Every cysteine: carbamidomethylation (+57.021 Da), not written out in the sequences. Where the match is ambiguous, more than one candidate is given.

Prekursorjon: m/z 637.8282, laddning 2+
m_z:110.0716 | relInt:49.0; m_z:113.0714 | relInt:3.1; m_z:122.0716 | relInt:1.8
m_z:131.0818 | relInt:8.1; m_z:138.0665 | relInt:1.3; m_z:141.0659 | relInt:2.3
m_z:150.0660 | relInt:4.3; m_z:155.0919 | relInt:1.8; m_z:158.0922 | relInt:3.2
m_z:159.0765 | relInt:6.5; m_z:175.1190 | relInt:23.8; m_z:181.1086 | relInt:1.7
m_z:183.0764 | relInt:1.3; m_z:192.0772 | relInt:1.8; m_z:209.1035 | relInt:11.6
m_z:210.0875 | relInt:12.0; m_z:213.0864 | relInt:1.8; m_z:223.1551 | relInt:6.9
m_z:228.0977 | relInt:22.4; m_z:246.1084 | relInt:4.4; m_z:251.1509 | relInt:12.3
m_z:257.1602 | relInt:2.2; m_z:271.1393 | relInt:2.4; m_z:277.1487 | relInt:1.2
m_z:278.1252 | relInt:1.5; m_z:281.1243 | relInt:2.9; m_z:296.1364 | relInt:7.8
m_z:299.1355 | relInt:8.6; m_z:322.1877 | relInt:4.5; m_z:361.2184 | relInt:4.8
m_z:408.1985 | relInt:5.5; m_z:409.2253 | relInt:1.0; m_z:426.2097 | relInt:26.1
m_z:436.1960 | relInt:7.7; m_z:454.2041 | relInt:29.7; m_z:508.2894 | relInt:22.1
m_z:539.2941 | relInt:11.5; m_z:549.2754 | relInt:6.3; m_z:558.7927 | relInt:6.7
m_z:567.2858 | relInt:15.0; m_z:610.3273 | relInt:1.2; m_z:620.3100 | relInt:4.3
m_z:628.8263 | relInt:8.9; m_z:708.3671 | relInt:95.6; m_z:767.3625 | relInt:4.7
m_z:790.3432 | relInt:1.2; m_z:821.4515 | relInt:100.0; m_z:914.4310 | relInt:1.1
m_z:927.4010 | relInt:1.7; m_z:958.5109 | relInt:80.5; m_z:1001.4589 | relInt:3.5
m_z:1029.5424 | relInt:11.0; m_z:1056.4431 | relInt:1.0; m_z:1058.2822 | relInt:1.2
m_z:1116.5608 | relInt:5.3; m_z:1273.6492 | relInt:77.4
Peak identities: y1 = 175.1190 | y3 = 361.2184 | y4 = 508.2894 | y6 = 708.3671 | y7 = 821.4515 | y8 = 958.5109 | y9 = 1029.5424 | y10^2 = 558.7927 | b2 = 159.0765 | b3 = 246.1084 | b5 = 454.2041 | b6 = 567.2858 | b8 = 767.3625 | b9 = 914.4310 | b10 = 1001.4589 | y1-NH3 = 158.0922 | y2-NH3 = 257.1602 | b2-H2O = 141.0659 | b3-H2O = 228.0977 | b4-H2O = 299.1355 | b5-H2O = 436.1960 | b6-H2O = 549.2754 | b7-H2O = 620.3100 | a2 = 131.0818 | a5 = 426.2097 | a6 = 539.2941 | precursor-H2O^2 = 628.8263 | internal-AH-CO = 181.1086 | internal-AH = 209.1035 | internal-HL-CO = 223.1551 | internal-HL = 251.1509 | internal-SAH-H2O = 278.1252 | internal-SAH = 296.1364 | internal-AHL = 322.1877 | immonium H = 110.0716
Candidates, best first:
1. GTSAHLAEFSVR - 99%
Mods: none
Elemental formula: C55H87N17O18
Error: +0.3 ppm
Intensity explained: 82%
Bonds covered: 9 of 11
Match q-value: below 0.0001
Source protein: Nitrogen regulatory protein P-II (NVIE_013340, A0A060HPU0)
Protein's organism: Nitrososphaera viennensis

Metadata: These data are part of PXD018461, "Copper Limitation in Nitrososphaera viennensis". The sample material stems from Nitrososphaera viennensis EN76. Sample details: strain: EN76; material: cells; treatment: copper limitation (TETA chelator); time: 13 days; extract: TRIzol protein extract. Digestion: trypsin. Instrument used: Q Exactive Plus. Multiply charged fragments may be listed at their singly charged m/z, since the data were charge-deconvoluted.